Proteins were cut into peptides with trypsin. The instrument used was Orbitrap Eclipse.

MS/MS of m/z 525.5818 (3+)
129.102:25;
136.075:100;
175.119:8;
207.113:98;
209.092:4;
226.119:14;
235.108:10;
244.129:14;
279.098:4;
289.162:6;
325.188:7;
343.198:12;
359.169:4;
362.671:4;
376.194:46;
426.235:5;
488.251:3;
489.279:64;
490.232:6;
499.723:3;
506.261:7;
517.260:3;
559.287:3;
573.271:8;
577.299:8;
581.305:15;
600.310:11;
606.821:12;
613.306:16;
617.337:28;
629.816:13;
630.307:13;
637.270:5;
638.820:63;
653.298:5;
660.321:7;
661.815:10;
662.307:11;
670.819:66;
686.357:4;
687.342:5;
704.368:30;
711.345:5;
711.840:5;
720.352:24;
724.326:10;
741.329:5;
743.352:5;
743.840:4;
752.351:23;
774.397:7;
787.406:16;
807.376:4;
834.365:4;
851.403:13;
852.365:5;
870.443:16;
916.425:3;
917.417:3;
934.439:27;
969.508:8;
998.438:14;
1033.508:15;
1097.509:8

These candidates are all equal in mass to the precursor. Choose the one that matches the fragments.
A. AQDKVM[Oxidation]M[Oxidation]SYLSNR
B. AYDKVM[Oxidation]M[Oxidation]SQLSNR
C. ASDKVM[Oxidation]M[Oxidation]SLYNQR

Candidate B. In terms of matched b and y ions, the counts are 5 for A, 16 for B and 2 for C.

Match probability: 99%
Identified fragments: y1 (175.119), y2 (289.162), y3 (376.194), y4 (489.279), y5 (617.337), y6 (704.368), y7 (851.403), y8 (998.438), y8(2+) (499.723), y9 (1097.509), y10(2+) (613.306), y11(2+) (670.819), y12(2+) (752.351), b2 (235.108), b5 (577.299), b6(2+) (362.671), y3-17 (359.169), y5-17 (600.310), y6-18 (686.357), y6-17 (687.342), y7-64 (787.406), y8-64 (934.439), y9-64 (1033.508), y10-64(2+) (581.305), y11-64(2+) (638.820), y11-18(2+) (661.815), y11-17(2+) (662.307), y12-64(2+) (720.352), y12-18(2+) (743.352), y12-17(2+) (743.840), b5-18 (559.287), b7-64 (807.376), a2 (207.113), int. DK (244.129), int. YD (279.098), int. DKV (343.198), int. DKVM[Oxidation] (490.232), int. YDKV (506.261), imm(Y) (136.075)